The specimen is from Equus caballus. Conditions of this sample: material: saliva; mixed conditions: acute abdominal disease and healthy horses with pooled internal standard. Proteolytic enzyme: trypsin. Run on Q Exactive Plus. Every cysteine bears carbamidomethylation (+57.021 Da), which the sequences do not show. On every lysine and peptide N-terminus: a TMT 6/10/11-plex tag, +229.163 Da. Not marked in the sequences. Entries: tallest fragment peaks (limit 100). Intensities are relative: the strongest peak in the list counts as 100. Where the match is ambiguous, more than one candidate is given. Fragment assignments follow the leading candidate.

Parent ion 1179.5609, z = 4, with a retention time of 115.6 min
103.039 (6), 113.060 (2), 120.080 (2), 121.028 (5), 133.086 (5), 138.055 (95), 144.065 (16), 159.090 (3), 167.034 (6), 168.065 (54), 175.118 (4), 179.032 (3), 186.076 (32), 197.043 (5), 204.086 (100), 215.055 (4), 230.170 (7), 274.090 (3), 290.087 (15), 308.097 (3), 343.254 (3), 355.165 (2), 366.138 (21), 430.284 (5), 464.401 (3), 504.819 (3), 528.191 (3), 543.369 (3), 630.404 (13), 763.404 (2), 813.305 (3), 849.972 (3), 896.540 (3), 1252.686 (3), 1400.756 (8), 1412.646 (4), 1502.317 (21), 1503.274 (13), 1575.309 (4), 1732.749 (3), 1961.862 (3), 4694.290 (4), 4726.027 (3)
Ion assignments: 175.118 [y(1)], 763.404 [y(6)], 343.254 [b(1)], 430.284 [b(2)], 543.369 [b(3)], 630.404 [b(4)], 1252.686 [b(10)], 138.055 [ox HexNAc fragment], 144.065 [ox HexNAc fragment], 168.065 [ox HexNAc-2H2O], 186.076 [ox HexNAc-H2O], 204.086 [ox HexNAc], 366.138 [ox HexHexNAc], 528.191 [ox Hex2HexNAc], 1400.756 [Y0++], 1502.317 [Y1++], 1575.309 [Y1+Fuc++], 230.170 [cleaved tag]
Sequence: LSLSPPAIEDLLLSSNASLTCTLR with an N-glycan of about 1915 Da, composition not settled
Confidence: strong
Neutral mass: 4714.214 Da